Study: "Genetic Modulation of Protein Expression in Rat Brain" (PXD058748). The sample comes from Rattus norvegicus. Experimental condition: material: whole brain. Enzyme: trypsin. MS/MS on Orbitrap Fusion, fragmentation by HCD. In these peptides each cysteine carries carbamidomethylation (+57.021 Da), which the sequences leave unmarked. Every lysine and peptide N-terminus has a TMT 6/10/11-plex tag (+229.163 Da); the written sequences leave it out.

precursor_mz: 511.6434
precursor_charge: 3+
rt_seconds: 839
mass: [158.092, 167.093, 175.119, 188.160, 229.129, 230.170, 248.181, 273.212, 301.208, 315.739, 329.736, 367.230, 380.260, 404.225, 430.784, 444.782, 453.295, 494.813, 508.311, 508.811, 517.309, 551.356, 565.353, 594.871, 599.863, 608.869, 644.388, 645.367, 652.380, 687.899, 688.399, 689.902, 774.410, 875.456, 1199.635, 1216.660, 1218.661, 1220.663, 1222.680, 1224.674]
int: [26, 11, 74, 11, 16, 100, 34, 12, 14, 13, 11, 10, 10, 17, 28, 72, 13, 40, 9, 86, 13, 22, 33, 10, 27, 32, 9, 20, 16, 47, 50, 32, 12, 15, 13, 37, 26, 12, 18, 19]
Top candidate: AKTEQLSAAR (confidence 0.99)
Modifications: only the fixed ones | Formula: C60[13C]8H119N17[15N]2O20 | Calculated mass: 1531.9088 Da | Error: -0.3 ppm | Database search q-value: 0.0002 | Measured neutral mass: 1531.908 Da | Stretches of unproven order: none
Fragment matches: 158.092 is y1-NH3; 175.119 is y1; 229.129 is y2-NH3; 230.170 is whole tag; 273.212 is a1; 301.208 is b1; 329.736 is b2²⁺; 380.260 is b3²⁺; 404.225 is y4; 444.782 is b4²⁺; 508.811 is b5²⁺; 517.309 is y5; 565.353 is b6²⁺; 599.863 is b7-H2O²⁺; 608.869 is b7²⁺; 644.388 is b8²⁺; 645.367 is y6; 774.410 is y7; 875.456 is y8